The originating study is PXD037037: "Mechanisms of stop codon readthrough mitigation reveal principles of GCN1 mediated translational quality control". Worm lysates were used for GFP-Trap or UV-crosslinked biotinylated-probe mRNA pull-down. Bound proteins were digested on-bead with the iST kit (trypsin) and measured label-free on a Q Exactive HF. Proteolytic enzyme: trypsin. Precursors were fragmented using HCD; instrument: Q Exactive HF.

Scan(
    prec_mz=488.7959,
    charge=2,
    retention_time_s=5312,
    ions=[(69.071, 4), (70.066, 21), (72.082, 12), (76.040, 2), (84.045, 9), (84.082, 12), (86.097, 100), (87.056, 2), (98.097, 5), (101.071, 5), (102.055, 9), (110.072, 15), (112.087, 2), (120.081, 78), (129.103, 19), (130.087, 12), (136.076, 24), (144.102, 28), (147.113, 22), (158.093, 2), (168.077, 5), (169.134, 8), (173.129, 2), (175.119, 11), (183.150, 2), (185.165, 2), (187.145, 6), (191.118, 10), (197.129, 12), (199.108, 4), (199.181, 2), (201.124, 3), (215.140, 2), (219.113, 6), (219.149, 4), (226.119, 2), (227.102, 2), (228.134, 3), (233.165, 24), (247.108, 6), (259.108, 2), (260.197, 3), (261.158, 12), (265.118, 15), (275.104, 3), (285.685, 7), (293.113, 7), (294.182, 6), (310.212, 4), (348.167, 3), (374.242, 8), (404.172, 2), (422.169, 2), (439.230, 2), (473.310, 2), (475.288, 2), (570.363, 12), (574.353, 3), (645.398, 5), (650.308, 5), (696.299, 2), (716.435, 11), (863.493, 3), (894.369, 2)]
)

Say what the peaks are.
| m/z | ion |
|---|---|
| 147.113 | y1 +K |
| 260.197 | y2 +L |
| 475.288 | y4 +NT |
| 574.353 | y5 +V |
| 645.398 | y6 +A |
| 716.435 | y7 +A |
| 863.493 | y8 +F |
| 261.158 | b2 +LF |
| 129.103 | y1-H2O |
| 130.087 | y1-NH3 |
| 233.165 | a2 |
| 187.145 | internal TL-CO |
| 191.118 | internal FA-CO |
| 197.129 | internal TL-H2O |
| 215.140 | internal TL |
| 219.113 | internal FA |
| 72.082 | immonium V |
| 84.082 | immonium K-NH3 |
| 86.097 | immonium L/I |
| 87.056 | immonium N |
| 120.081 | immonium F |

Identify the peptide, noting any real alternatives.
- LFAAVNTLK, 0.99